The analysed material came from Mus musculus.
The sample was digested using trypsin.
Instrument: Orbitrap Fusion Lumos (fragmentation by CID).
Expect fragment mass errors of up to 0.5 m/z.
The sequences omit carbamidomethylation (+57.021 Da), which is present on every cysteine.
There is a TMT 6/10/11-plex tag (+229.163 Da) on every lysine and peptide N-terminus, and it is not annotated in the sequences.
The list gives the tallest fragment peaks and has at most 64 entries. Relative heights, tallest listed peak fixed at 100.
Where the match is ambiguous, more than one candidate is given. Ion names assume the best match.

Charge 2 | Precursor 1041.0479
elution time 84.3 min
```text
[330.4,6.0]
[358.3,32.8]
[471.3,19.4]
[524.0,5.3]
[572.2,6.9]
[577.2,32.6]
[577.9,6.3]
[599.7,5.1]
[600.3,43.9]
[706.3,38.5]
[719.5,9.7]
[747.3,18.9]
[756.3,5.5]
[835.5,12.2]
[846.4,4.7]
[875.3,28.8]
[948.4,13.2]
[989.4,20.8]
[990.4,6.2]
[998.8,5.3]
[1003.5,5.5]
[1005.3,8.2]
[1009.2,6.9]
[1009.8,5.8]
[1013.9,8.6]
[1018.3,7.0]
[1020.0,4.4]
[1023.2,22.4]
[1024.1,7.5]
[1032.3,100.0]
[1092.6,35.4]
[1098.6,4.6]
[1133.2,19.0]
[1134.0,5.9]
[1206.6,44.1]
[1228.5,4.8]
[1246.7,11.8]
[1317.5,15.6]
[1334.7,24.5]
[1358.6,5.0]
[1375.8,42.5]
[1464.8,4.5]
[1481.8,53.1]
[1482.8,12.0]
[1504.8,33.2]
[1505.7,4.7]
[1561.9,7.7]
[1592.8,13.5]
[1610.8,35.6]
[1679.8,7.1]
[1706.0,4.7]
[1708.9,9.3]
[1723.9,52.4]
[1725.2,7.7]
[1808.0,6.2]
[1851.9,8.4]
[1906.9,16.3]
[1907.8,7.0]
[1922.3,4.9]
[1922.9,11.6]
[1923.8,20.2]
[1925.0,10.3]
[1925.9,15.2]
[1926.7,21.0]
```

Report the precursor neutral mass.
The calculation (m/z − 1.00728) × 2 returns 2080.081 Da.

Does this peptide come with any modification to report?
No.

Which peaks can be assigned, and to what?
* 1032.3 = prec-H2O++
* 1481.8 = y13
* 1723.9 = y15
* 1206.6 = y11
* 600.3 = b3
* 1375.8 = b10
* 706.3 = y6
* 1610.8 = y14
* 1092.6 = y10
* 1504.8 = b11
* 358.3 = b1
* 577.2 = y5
* 875.3 = b5
* 1334.7 = y12
* 989.4 = b6
* 471.3 = b2
* 747.3 = b4
* 1906.9 = b15
* 1317.5 = y12-NH3
* 1592.8 = y14-H2O
* 948.4 = y8
* 835.5 = y7
* 1482.8 = y13 iso1
* 1246.7 = b9
* 719.5 = a4
* 1708.9 = b13
* 1561.9 = b12
* 1907.8 = b15 iso1
* 572.2 = a3
* 990.4 = b6 iso1
* 1808.0 = b14
* 330.4 = a1
* 1358.6 = b10-NH3
* 1228.5 = b9-H2O
* 1505.7 = b11 iso1
* 1706.0 = y15-H2O
* 1464.8 = y13-NH3

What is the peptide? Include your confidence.
QLEFQNGSLEEGFVVR
Match probability: 0.99
Close rivals: none close

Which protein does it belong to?
Pleckstrin homology-like domain family B member 2 (Phldb2, Q8K1N2), residues 10 to 25.

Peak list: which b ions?
b1, b2, b3, b4, b5, b6, b9, b10, b11, b12, b13, b14 and b15.

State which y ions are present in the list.
y5, y6, y7, y8, y10, y11, y12, y13, y14 and y15.